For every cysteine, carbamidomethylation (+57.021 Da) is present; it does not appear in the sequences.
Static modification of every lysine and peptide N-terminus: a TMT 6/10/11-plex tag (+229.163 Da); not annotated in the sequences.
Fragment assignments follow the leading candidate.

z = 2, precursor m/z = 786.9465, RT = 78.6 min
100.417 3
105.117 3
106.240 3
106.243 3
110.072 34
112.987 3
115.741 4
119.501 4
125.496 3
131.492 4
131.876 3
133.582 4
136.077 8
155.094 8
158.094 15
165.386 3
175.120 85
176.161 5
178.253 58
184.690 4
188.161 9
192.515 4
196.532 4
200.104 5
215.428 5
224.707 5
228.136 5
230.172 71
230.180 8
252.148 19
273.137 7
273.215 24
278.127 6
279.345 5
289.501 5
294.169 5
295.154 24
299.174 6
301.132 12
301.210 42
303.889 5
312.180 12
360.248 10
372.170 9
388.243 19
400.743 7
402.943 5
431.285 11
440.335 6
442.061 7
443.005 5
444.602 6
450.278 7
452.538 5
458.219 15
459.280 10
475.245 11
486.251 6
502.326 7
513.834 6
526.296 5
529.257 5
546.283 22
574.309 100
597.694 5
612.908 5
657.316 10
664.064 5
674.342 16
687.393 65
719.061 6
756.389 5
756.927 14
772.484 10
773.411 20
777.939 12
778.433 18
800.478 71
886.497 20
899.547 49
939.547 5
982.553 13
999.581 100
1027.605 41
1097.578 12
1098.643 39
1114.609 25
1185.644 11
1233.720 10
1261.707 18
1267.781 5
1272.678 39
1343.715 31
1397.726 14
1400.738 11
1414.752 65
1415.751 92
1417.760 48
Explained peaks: 175.120: y1+ +R | 312.180: y2+ +H | 475.245: y3+ +Y | 546.283: y4+ +A | 674.342: y5+ +Q | 773.411: y6+ +V | 886.497: y7+ +L | 999.581: y8+ +L | 1114.609: y9+ +D | 1185.644: y10+ +A | 1272.678: y11+ +S | 301.210: b1+ +A | 388.243: b2+ +S | 459.280: b3+ +A | 574.309: b4+ +D | 687.393: b5+ +L | 800.478: b6+ +L | 899.547: b7+ +V | 1027.605: b8+ +Q | 1098.643: b9+ +A | 1261.707: b10+ +Y | 158.094: y1-NH3+ | 294.169: y2-H2O+ | 295.154: y2-NH3+ | 458.219: y3-NH3+ | 529.257: y4-NH3+ | 657.316: y5-NH3+ | 756.389: y6-NH3+ | 982.553: y8-NH3+ | 1097.578: y9-NH3+ | 273.215: a1+ | 360.248: a2+ | 431.285: a3+ | 772.484: a6+ | 1233.720: a10+ | 777.939: prec-H2O++ | 778.433: prec-NH3++ | 200.104: internal QA | 228.136: internal VQ | 273.137: internal YH-CO | 299.174: internal VQA | 301.132: internal YH | 372.170: internal AYH | 110.072: immonium H | 136.077: immonium Y | 230.172: whole tag
Peptide candidates:
  ASADLLVQAYHR | 0.99
Formula: C67[13C]4H114N19[15N]O20; Theoretical neutral mass: 1571.8623 Da; Error: +10.3 ppm; Intensity explained: 67%; Bonds covered: 11 of 11; From protein: dTDP-glucose 4,6-dehydratase (Dhaf_4468, B8FVR9); Species: Desulfitobacterium hafniense; Measured neutral mass: 1571.878 Da; Residues the ladder does not order: none

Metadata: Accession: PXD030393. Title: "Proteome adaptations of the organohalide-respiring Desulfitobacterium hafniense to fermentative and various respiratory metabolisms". The sample material stems from Desulfitobacterium hafniense DCB-2. Recorded for this sample: strain: DCB-2; material: cells; extract: OFF-Gel peptide fraction; fraction: 10. Digested with trypsin. Acquisition: HCD on Orbitrap Fusion Lumos.